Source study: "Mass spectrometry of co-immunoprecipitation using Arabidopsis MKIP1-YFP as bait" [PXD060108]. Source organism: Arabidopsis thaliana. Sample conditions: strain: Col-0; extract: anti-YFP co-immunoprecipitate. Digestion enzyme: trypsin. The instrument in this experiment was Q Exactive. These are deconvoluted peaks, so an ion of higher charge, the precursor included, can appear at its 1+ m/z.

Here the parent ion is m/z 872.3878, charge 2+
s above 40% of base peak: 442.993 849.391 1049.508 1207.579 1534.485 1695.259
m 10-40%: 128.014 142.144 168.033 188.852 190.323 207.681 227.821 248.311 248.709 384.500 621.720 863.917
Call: DYNGSSALSTAESENAK (confidence 60%)
Measured neutral mass: 1742.761 Da
What each peak is: y8 (849.391), y10 (1049.508), y12 (1207.579)